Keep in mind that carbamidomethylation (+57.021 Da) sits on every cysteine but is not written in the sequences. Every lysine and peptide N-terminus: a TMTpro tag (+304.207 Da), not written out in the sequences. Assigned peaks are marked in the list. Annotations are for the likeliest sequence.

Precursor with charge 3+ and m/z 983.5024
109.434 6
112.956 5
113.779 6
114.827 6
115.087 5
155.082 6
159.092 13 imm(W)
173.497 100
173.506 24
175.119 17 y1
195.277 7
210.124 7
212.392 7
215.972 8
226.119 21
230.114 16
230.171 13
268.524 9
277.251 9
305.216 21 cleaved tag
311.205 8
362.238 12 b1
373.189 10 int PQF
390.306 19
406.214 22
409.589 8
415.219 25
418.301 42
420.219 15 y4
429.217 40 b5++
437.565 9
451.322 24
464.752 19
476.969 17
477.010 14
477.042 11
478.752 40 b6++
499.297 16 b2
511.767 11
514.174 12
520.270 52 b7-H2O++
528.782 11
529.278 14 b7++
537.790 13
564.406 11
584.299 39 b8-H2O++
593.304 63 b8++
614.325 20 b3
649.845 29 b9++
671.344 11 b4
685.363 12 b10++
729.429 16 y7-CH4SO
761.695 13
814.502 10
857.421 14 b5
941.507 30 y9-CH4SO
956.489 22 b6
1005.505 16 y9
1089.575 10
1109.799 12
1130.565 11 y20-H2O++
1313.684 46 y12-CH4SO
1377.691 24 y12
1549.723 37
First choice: GHN[Deamidated]GWVTQIATTPQFPDM[Oxidation]ILSASR (confidence 95%)
Elemental formula: C124[13C]7H203N33[15N]2O40S | Explained intensity: 50% | Precursor neutral mass: 2947.485 Da | Residues whose order the peaks leave open: P13-F15, P16-L20, S21-S23

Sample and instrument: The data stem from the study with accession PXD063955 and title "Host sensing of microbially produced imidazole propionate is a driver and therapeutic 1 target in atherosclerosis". Species: Mus musculus. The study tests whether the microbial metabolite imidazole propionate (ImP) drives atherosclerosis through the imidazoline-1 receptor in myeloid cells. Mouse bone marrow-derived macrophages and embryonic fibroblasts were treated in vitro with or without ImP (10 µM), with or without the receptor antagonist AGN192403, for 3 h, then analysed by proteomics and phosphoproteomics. The proteins had been digested by trypsin. How were the spectra acquired? On Orbitrap Fusion, using HCD.